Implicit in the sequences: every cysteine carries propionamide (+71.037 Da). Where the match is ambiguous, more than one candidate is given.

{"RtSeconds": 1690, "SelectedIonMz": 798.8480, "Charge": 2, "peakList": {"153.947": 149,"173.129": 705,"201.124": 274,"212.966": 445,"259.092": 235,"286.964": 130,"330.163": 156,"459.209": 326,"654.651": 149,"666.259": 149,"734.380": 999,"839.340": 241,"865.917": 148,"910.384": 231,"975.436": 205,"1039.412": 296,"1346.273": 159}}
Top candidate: TVEEVEACM(+15.99)AGQDK (prob. 90%)
Calculated monoisotopic mass: 1595.6807 Da; Mass error: +0.5 ppm; Matched intensity: 49%; Bonds covered: 6 of 13; Species: Bos taurus; Measured neutral mass: 1595.681 Da
Fragment ions:
173.129,a2
201.124,b2
259.092,int EE
330.163,b3
459.209,b4
839.340,y7
910.384,y8
1039.412,y9

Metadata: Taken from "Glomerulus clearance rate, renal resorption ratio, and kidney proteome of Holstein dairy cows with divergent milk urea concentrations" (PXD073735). Sample source (organism): Bos taurus. Experimental condition: strain: German Holstein; material: kidney cortex and medulla; medium: total mixed ration, 15% crude protein. Digest: trypsin. Data acquired on Q Exactive HF.